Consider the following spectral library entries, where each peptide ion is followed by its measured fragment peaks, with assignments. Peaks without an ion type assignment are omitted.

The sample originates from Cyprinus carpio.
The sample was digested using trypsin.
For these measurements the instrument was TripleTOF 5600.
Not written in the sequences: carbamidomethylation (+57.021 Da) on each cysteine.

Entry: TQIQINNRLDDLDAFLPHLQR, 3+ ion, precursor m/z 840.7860
120.0812 : 224 "Imm-F"
230.1118 : 517 "b2"
343.1933 : 204 "b3"
416.2573 : 135 "y3"
471.2548 : 192 "b4"
650.3732 : 1000 "y5"
763.4479 : 252 "y6"
960.4927 : 135 "y16-NH3++"
969.0134 : 141 "y16++"
981.5567 : 224 "y8"
1016.5327 : 111 "y17-H2O++"
1025.5309 : 164 "y17++"
1089.5864 : 189 "y18++"
1096.5880 : 275 "y9"
1146.1171 : 474 "y19++"
1209.6711 : 232 "y10"
Assignment confidence: 0.99